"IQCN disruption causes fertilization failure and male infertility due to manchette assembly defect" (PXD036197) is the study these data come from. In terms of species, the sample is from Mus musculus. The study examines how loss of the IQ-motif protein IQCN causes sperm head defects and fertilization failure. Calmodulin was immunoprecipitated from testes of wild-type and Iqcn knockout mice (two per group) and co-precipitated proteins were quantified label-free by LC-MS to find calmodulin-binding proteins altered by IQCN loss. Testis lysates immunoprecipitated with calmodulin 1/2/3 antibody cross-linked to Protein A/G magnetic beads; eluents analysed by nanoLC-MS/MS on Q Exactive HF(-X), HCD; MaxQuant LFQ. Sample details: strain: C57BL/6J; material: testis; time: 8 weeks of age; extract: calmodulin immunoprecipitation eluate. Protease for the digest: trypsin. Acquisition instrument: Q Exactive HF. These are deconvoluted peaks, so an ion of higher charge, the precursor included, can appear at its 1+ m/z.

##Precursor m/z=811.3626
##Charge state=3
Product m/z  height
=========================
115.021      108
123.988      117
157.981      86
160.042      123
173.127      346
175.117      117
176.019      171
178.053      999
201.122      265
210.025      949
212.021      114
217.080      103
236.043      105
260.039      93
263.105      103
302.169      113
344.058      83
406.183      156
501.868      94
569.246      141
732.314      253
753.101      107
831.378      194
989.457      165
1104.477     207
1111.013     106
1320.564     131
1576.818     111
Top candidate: TAYM(+15.99)QLSSLTSEDSAVYYC(+57.02)AR, highly likely, 90%
Elemental formula: C103H158N26O38S2
Monoisotopic mass: 2431.0672 Da
Backbone bonds with an ion: 8 of 20
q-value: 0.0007
Precursor neutral mass: 2431.066 Da
Residues the ladder does not order: T1-T10, S11-E12, S14-A15, C19-A20
Peak labels: y5 (732.31); y9 (1104.48); y6 (831.38); y8 (989.46); y3 (406.18); y4 (569.25); y11 (1320.56); y1 (175.12); int. SLT (302.17)